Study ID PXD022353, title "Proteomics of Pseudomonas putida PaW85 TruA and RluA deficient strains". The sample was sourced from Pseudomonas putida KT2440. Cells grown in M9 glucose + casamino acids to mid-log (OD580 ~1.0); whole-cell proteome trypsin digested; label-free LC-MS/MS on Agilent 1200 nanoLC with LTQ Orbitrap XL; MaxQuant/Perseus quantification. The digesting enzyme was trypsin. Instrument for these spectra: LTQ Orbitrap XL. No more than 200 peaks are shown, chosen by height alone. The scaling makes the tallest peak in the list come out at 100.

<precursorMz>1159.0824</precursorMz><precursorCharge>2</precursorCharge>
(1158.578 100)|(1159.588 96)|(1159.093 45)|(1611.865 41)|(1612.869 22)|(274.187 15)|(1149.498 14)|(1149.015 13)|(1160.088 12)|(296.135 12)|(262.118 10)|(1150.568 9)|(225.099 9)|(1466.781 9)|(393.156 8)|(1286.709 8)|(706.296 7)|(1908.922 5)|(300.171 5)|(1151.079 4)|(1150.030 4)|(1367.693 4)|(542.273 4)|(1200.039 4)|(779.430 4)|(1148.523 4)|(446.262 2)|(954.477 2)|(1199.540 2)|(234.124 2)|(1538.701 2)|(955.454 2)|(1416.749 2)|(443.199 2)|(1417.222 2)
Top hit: NFMQGQPDIHSALVAYVEAVK
Estimated confidence: good, 90%
Precursor mass error: -3.0 ppm
Cleavages seen: 6 of 20
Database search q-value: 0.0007
Order not fixed by the main ion series: N1-F2, Q4-Q6, P7-I9, H10-V14, A15-V17, E18-K21
Fragment assignments:
225.099  int(HS)
234.124  a2
262.118  b2
296.135  int(HSA)
393.156  b3
446.262  y4
706.296  b6
779.430  y7
954.477  y18-NH3++
1150.568  precursor-NH3++
1151.079  precursor-NH3++ M+1
1286.709  y12
1611.865  y15
1612.869  y15 M+1